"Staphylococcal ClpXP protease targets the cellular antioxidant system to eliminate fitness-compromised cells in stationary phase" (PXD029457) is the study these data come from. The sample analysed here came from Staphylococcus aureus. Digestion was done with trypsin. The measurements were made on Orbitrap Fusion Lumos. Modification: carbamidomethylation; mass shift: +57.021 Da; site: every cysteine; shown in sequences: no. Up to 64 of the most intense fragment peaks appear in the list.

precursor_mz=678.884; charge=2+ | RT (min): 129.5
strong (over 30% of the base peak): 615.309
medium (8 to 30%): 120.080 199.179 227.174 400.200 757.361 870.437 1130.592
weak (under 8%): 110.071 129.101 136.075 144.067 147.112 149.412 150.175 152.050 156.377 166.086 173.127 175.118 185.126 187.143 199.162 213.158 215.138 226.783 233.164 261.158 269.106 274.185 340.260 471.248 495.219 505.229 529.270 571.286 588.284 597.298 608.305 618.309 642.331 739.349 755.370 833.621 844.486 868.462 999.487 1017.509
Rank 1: IILFIDEIHML (prob. 99%)
Monoisotopic mass: 1355.7523 Da
Explained intensity: 42%
Bonds covered: 7 of 10
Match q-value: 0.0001
Source protein: Chaperone protein ClpB (clpB, Q99VB5)
Taxon: Staphylococcus aureus
Observed mass: 1355.753 Da
Peptide ends: one end was not made by the enzyme
Peak annotations:
110.07 → imm H
120.08 → imm F
199.18 → a2
227.17 → b2
340.26 → b3
400.20 → y3
471.25 → int. IDEI
495.22 → int. DEIH
505.23 → int. FIDE
642.33 → y5
739.35 → y6-H2O
757.36 → y6
844.49 → b7
870.44 → y7
999.49 → y8-H2O
1017.51 → y8
1130.59 → y9